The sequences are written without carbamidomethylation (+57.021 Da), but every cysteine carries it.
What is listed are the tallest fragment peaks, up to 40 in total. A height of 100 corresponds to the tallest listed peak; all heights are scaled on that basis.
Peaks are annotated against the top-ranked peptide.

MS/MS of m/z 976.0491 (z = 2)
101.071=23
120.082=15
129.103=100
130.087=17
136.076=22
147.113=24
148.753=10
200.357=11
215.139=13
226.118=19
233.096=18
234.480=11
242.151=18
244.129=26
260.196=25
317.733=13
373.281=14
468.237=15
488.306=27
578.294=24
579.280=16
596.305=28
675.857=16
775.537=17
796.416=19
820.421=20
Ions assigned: 129.103 is y1-H2O, 596.305 is b5, 488.306 is y4, 244.129 is internal-DK, 260.196 is y2, 578.294 is b5-H2O, 147.113 is y1, 101.071 is immonium Q, 796.416 is b7, 242.151 is internal-QL, 130.087 is y1-NH3, 579.280 is b5-NH3, 675.857 is b12++, 468.237 is b4, 373.281 is y3
Sequences that fit:
#1 [Gln->pyro-Glu]-QLDKQTVQLQNAIDLLK: 0.99
PTMs: cyclisation to pyroglutamate on the N-terminus
Share of listed intensity explained: 70%
Bonds covered: 8 of 16
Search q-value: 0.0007

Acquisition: Experimental condition: material: cell pellet. Digest: trypsin. Acquisition was done on Q Exactive.